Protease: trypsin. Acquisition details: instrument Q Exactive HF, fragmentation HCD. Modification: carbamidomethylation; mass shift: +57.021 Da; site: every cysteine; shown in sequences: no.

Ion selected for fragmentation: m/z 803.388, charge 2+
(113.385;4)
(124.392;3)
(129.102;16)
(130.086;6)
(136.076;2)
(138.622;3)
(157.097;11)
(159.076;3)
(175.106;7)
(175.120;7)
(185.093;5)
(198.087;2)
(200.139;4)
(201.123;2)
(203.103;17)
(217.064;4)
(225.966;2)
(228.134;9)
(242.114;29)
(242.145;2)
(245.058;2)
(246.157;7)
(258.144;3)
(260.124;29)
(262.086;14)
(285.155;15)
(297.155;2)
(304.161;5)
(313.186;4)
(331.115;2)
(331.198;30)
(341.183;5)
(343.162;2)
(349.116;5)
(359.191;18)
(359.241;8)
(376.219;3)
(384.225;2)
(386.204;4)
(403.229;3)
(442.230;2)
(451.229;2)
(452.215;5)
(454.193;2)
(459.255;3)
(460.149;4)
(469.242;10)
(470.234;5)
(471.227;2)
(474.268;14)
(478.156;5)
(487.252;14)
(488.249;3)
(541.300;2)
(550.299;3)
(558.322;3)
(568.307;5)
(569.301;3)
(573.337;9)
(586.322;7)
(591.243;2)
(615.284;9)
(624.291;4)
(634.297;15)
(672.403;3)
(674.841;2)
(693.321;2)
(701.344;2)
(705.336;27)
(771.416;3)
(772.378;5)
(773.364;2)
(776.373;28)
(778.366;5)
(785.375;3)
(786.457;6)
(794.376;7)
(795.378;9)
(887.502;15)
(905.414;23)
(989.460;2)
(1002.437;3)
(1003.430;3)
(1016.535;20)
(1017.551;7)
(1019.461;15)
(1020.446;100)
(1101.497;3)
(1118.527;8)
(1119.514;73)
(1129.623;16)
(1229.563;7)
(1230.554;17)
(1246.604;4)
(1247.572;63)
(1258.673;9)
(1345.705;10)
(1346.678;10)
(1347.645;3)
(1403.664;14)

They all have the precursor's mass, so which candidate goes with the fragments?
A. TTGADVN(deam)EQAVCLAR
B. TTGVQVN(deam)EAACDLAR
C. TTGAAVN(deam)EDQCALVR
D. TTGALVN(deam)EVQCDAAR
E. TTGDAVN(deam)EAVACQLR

Best fit: B
Matched b and y fragment ions: 6 for A, 19 for B, 4 for C, 5 for D and 4 for E.

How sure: high, 90%
Fragment annotation: 129.102 -> int. GV-CO; 157.097 -> int. GV; 159.076 -> int. TG; 175.106 -> a2; 175.120 -> y1; 185.093 -> b2-H2O; 200.139 -> int. VQ-CO; 203.103 -> b2; 228.134 -> int. VQ; 242.114 -> b3-H2O; 246.157 -> y2; 258.144 -> int. TGV; 260.124 -> b3; 285.155 -> int. GVQ; 331.198 -> a4; 341.183 -> b4-H2O; 343.162 -> int. QVN(deam); 359.191 -> b4; 359.241 -> y3; 384.225 -> int. GVQV; 386.204 -> int. TGVQ; 442.230 -> int. VQVN(deam); 459.255 -> a5; 469.242 -> b5-H2O; 474.268 -> y4; 487.252 -> b5; 558.322 -> a6; 568.307 -> b6-H2O; 569.301 -> b6-NH3; 586.322 -> b6; 615.284 -> y11-H2O++; 624.291 -> y11++; 634.297 -> y5; 693.321 -> y13-H2O++; 701.344 -> b7; 705.336 -> y6; 776.373 -> y7; 794.376 -> parent-H2O++; 905.414 -> y8; 1002.437 -> y9-H2O; 1020.446 -> y9; 1101.497 -> y10-H2O; 1119.514 -> y10; 1229.563 -> y11-H2O; 1230.554 -> y11-NH3; 1247.572 -> y11; 1403.664 -> y13